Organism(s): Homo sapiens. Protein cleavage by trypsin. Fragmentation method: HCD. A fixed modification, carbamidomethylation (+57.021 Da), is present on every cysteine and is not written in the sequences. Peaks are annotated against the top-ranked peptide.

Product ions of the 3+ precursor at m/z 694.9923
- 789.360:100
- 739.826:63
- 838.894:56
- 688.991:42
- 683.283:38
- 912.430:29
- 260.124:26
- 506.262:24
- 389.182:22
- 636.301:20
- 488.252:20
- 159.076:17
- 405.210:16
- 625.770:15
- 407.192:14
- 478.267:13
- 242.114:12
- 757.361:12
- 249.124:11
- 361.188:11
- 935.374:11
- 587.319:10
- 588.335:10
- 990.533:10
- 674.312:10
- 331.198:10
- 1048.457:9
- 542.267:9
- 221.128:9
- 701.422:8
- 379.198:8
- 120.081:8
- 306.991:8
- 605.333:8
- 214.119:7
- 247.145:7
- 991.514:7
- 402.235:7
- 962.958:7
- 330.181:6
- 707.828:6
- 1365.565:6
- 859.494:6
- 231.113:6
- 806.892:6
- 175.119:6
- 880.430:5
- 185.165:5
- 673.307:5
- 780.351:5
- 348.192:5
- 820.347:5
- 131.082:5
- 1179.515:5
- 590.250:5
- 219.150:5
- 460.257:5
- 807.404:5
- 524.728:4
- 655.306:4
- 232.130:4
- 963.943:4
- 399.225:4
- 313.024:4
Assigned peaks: y1 (175.119), y3 (405.210), y4 (542.267), y5 (673.307), y6 (820.347), y7 (935.374), y8 (1048.457), y8++ (524.728), y9++ (590.250), y10++ (625.770), y11 (1365.565), y11++ (683.283), y12++ (739.826), y13++ (789.360), y14++ (838.894), y15++ (912.430), y16++ (962.958), b2 (159.076), b3 (260.124), b4 (407.192), b5 (506.262), b6 (605.333), y5-H2O (655.306), y12-CH4SO++ (707.828), y13-CH4SO++ (757.361), y13-H2O++ (780.351), y14-CH4SO++ (806.892), y15-CH4SO++ (880.430), b3-H2O (242.114), b4-H2O (389.182), b5-H2O (488.252), b6-H2O (587.319), a2 (131.082), a3 (232.130), a4 (379.198), a5 (478.267), precursor-H2O+++ (688.991), int. FV-CO (219.150), int. TF-CO (221.128), int. TF-H2O (231.113), int. FV (247.145), int. TF (249.124), int. TFV-H2O (330.181), int. TFV (348.192), int. VIDA (399.225), Imm-F (120.081)
Possible peptides: {"TGTFVVIDAMLDM(ox)MHTER": 0.95}
PTMs: oxidation on M13 | Monoisotopic mass: 2081.9584 Da | Precursor error: -1.6 ppm | Explained intensity: 83%